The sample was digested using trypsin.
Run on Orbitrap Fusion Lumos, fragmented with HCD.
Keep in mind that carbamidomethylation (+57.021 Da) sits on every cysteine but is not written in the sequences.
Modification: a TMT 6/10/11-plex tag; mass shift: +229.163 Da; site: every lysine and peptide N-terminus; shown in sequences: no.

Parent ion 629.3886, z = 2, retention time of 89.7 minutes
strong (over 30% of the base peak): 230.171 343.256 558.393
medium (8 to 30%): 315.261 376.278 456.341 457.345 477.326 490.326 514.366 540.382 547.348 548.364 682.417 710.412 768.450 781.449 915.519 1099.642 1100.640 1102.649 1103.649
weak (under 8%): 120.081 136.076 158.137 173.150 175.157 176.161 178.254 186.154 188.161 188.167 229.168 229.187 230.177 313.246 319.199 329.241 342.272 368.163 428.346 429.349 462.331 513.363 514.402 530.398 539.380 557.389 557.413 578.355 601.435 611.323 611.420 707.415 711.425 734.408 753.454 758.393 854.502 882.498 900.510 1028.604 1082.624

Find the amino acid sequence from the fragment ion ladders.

A neutral mass of 1256.763 Da follows from the precursor at m/z 629.3886 with charge 2+.

With water plus a proton (19.018) as the starting point, the y ladder from the C-terminus reads:
y1 376.278: +357.260 = K(+229.16)
y2 477.326: +101.048 = T
y3 548.364: +71.038 = A
y4 711.425: +163.061 = Y
y5 768.450: +57.025 = G
y6 915.519: +147.069 = F
From the last y ion up to MH+: 342.25 = L/I with the terminal +229.16

b series | from N-terminus | start H+ (1.007):
b1 343.256: +342.249 = L/I with the terminal +229.16
b2 490.326: +147.070 = F
b3 547.348: +57.022 = G
b4 710.412: +163.064 = Y
b5 781.449: +71.037 = A
b6 882.498: +101.049 = T
Interval from the last b ion to the full peptide (MH+ less H2O): 357.26 = K(+229.16)

The peptide LFGYATK is the match, with a theoretical mass of 1256.753 Da. Telling L from I takes more than these masses.

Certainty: 0.99
Fragment matches: 230.17 whole tag, 343.26 b1, 315.26 a1, 915.52 y6, 376.28 y1, 710.41 b4, 768.45 y5, 477.33 y2, 547.35 b3, 548.36 y3, 682.42 a4, 490.33 b2, 781.45 b5, 136.08 Y immonium, 711.43 y4, 882.50 b6, 462.33 a2, 120.08 F immonium, 854.50 a6, 753.45 a5, 368.16 int FGY